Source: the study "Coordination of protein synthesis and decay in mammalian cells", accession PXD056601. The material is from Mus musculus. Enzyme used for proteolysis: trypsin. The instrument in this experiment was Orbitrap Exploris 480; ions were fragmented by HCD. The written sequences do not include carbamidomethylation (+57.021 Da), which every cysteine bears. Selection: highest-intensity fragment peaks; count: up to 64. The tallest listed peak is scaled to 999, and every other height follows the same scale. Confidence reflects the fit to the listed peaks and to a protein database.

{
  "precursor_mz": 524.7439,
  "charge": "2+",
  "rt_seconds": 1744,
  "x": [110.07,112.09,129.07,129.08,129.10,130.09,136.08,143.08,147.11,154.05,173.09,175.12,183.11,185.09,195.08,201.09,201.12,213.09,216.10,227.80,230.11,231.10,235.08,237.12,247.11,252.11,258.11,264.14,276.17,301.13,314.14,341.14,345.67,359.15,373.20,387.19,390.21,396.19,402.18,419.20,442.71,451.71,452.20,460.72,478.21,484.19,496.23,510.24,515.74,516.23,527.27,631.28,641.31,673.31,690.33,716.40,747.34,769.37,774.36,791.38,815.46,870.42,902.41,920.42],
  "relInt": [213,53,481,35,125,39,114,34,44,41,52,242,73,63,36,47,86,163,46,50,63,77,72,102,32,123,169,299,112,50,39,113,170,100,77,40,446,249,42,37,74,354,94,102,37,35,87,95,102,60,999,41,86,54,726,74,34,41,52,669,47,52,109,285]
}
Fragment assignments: 110.07: imm(H), 112.09: imm(R-NH3), 129.07: b2, 136.08: imm(Y), 173.09: AE-CO internal, 175.12: y1, 201.09: AE internal, 213.09: ET-H2O internal, 216.10: NT internal, 230.11: a3, 231.10: ET internal, 252.11: HN internal, 258.11: b3, 264.14: y4++, 276.17: y2, 301.13: YH internal, 341.14: b4-H2O, 345.67: y5++, 359.15: b4, 387.19: y6-H2O++, 390.21: y3, 396.19: y6++, 402.18: TYH internal, 451.71: y7-H2O++, 452.20: y7-NH3++, 460.72: y7++, 496.23: y8++, 510.24: y4-NH3, 515.74: precursor-H2O++, 516.23: precursor-NH3++, 527.27: y4, 673.31: y5-NH3, 690.33: y5, 791.38: y6, 902.41: y7-H2O, 920.42: y7
Hits:
1. GAETYHNTR: firm, 99%
Modifications: none
Theoretical neutral mass: 1047.4734 Da
Bond coverage: 8 of 8
Protein: ATPase family AAA domain-containing protein 2 (Atad2, G3X963)
Location: 63-71
Taxon: Mus musculus